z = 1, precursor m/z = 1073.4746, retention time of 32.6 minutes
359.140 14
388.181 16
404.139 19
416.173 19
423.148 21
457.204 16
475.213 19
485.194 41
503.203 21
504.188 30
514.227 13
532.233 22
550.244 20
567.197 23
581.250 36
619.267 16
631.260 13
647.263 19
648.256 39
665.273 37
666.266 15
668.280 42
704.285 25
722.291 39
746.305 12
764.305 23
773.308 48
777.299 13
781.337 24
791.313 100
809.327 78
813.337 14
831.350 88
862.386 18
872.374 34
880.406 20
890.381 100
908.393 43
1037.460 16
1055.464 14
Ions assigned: [(791.31, "b8-H2O"), (890.38, "b9-H2O"), (831.35, "y8"), (809.33, "b8"), (908.39, "b9"), (668.28, "y7"), (722.29, "b7"), (665.27, "b6"), (581.25, "y6"), (704.29, "b7-H2O"), (781.34, "a8"), (532.23, "b5-H2O"), (423.15, "int. YSGD"), (880.41, "a9"), (550.24, "b5"), (647.26, "b6-H2O"), (666.27, "b6 isotope"), (1055.46, "p-H2O"), (813.34, "y8-H2O")]
Peptide matches: {"EIYSGDGSVF": "99%"}
Modifications: none
Formula: C48H68N10O18
Calculated monoisotopic mass: 1072.4713 Da
Share of listed intensity explained: 62%
Bonds covered: 8 of 9
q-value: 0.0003
Source protein: Uncharacterized protein C5orf34 (C5orf34, Q96MH7)
Observed mass: 1072.467 Da

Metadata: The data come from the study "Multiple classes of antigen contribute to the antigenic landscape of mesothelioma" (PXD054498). The material is from Homo sapiens. Conditions of this sample: material: pleural effusion cells; clinical group: epithelioid malignant pleural mesothelioma; extract: HLA class I peptides (W6/32 immunoprecipitation). Sample preparation did not include digestion with a protease. The mass spectrometer used for acquisition was Bruker Daltonics timsTOF series.